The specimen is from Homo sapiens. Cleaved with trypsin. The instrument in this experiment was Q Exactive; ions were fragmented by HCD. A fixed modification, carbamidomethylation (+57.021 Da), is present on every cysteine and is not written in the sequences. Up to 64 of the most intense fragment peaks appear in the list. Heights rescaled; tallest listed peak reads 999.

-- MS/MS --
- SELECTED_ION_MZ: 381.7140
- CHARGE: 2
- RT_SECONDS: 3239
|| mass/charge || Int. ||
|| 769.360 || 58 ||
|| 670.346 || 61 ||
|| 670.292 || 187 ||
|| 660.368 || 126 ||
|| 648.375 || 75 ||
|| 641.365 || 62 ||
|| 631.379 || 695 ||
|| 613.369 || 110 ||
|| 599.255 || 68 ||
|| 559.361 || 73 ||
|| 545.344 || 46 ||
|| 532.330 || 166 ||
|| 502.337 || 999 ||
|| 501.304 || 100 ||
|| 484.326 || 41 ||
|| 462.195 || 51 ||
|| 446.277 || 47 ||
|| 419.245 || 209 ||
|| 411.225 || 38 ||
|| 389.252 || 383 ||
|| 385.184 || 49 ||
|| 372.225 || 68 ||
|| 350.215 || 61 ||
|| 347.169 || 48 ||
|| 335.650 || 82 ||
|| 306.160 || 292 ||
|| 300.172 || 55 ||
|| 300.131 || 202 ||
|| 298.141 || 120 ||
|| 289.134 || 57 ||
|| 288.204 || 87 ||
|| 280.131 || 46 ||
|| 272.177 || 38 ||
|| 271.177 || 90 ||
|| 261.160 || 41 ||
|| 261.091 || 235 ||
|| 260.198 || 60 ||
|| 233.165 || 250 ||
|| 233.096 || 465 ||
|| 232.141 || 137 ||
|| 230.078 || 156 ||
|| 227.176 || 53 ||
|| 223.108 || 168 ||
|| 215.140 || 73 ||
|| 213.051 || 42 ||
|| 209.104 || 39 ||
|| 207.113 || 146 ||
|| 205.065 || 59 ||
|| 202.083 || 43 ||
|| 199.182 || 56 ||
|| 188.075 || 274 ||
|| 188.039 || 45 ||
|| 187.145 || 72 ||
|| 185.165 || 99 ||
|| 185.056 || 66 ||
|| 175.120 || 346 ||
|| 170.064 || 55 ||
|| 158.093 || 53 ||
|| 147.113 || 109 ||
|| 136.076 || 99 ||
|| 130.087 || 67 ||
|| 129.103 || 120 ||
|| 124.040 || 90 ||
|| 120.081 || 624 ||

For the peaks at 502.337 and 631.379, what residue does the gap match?
A difference of 129.042 is observed; it matches glutamate (E), residue mass 129.043.

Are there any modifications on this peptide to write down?
Negative.

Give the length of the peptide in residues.
7 amino acid residues.

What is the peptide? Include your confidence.
MELGKGK - 90%

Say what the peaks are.
y1-H2O = 129.103 | y1-NH3 = 130.087 | y1 = 147.113 | a2 = 233.096 | b2 = 261.091 | y4-NH3 = 372.225 | y4 = 389.252 | y5 = 502.337 | y6-H2O = 613.369 | y6 = 631.379

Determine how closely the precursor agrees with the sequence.
The deviation from the calculated m/z of 381.7126 is +3.8 ppm.